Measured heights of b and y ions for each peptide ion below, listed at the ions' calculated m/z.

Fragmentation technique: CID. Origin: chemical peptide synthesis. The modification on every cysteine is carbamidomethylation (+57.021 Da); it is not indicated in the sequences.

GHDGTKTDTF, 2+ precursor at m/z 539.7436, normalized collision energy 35
166.086 6 y_1
195.088 52 b_2
267.134 23 y_2
310.115 16 b_3
406.680 10 b_8^2
457.204 29 b_9^2
468.184 10 b_5
511.233 16 y_9^2
596.279 13 b_6
611.304 6 y_5
697.326 6 b_7
712.351 6 y_6
769.373 45 y_7
812.353 29 b_8
884.400 100 y_8
913.401 6 b_9

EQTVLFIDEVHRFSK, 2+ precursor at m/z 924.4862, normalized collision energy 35
359.156 3 b_3
381.213 10 y_3
458.225 2 b_4
509.259 2 y_8^2
537.314 21 y_4
565.801 2 y_9^2
571.309 5 b_5
639.336 8 y_10^2
656.333 8 b_11^2
674.373 29 y_5
695.878 13 y_11^2
718.377 8 b_6
734.383 14 b_12^2
745.412 8 y_12^2
773.442 22 y_6
795.936 14 y_13^2
807.917 22 b_13^2
831.461 8 b_7
851.433 56 b_14^2
859.965 21 y_14^2
902.484 100 y_7
946.488 8 b_8
1017.511 51 y_8
1075.531 2 b_9
1130.595 44 y_9
1174.599 3 b_10
1277.664 62 y_10
1311.658 14 b_11
1390.748 32 y_11
1467.759 16 b_12
1489.816 6 y_12
1590.864 5 y_13
1614.828 5 b_13

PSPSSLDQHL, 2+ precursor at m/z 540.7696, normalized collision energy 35
185.092 10 b_2
269.161 2 y_2
369.177 2 b_4
397.219 10 y_3
448.727 89 y_8^2
456.209 2 b_5
475.222 100 b_9^2
492.243 7 y_9^2
512.246 13 y_4
569.293 3 b_6
625.330 3 y_5
684.320 13 b_7
712.362 4 y_6
799.394 2 y_7
812.378 1 b_8
896.447 40 y_8
949.437 16 b_9
983.479 3 y_9

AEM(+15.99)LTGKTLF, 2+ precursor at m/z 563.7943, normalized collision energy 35
166.086 17 y_1
201.087 3 b_2
279.170 10 y_2
348.122 15 b_3
380.218 5 y_3
390.237 1 y_7^2
424.713 5 b_8^2
461.206 14 b_4
463.754 36 y_8^2
481.255 57 b_9^2
508.313 5 y_4
528.276 4 y_9^2
619.276 5 b_6
666.382 29 y_6
747.371 14 b_7
779.466 19 y_7
848.418 24 b_8
926.502 10 y_8
961.502 100 b_9

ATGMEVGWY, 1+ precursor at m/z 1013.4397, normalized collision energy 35
368.160 2 y_2
490.197 4 b_5
524.250 7 y_4
589.265 17 b_6
646.286 12 b_7
653.293 2 y_5
784.333 2 y_6
832.366 100 b_8
841.355 2 y_7

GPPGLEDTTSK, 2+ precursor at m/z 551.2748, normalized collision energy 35
234.145 1 y_2
252.134 3 b_3
309.156 2 b_4
335.193 2 y_3
422.240 14 b_5
436.240 6 y_4
474.238 41 y_9^2
522.764 7 y_10^2
666.309 3 b_7
680.310 19 y_6
793.394 6 y_7
850.415 18 y_8
947.468 100 y_9

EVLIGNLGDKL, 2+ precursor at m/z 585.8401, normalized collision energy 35
229.118 11 b_2
260.197 4 y_2
342.202 18 b_3
375.224 5 y_3
415.243 11 y_8^2
432.245 20 y_4
455.286 30 b_4
471.785 13 y_9^2
512.308 4 b_5
520.293 53 b_10^2
521.319 14 y_10^2
545.329 12 y_5
626.351 6 b_6
659.372 5 y_6
716.394 100 y_7
739.435 5 b_7
796.456 2 b_8
829.478 27 y_8
911.483 12 b_9
942.562 26 y_9
1039.578 5 b_10

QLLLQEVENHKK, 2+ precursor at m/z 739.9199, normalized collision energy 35
242.150 20 b_2
275.208 13 y_2
355.234 53 b_3
412.267 20 y_3
468.318 20 b_4
506.265 13 y_8^2
526.310 47 y_4
562.807 27 y_9^2
596.377 13 b_5
602.820 7 b_10^2
619.349 100 y_10^2
655.352 60 y_5
666.867 100 b_11^2
675.891 73 y_11^2
725.419 13 b_6
754.421 53 y_6
824.488 7 b_7
883.463 73 y_7
953.530 20 b_8
1011.522 87 y_8
1067.573 13 b_9
1124.606 73 y_9
1204.632 20 b_10
1237.690 33 y_10
1332.727 7 b_11

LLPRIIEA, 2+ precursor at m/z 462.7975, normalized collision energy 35
219.098 5 y_2
227.175 42 b_2
332.182 2 y_3
349.713 44 y_6^2
353.752 2 b_6^2
406.255 1 y_7^2
418.274 28 b_7^2
445.266 7 y_4
480.329 2 b_4
593.413 2 b_5
698.420 100 y_6
706.497 20 b_6
835.540 3 b_7

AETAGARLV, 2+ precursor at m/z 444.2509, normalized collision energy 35
201.087 41 b_2
231.170 9 y_2
293.687 2 y_6^2
302.135 24 b_3
329.169 5 b_7^2
344.211 48 y_7^2
373.172 27 b_4
385.711 21 b_8^2
387.271 18 y_3
408.732 2 y_8^2
430.193 6 b_5
458.309 16 y_4
501.230 8 b_6
515.330 100 y_5
586.367 42 y_6
657.331 16 b_7
687.415 92 y_7
770.416 18 b_8

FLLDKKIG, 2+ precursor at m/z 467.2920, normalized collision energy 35
189.123 7 y_2
261.160 44 b_2
317.218 8 y_3
337.216 31 y_6^2
373.234 2 b_6^2
374.244 5 b_3
393.758 25 y_7^2
429.776 51 b_7^2
445.313 26 y_4
489.271 10 b_4
560.340 25 y_5
617.366 3 b_5
673.424 100 y_6
745.461 14 b_6
786.508 4 y_7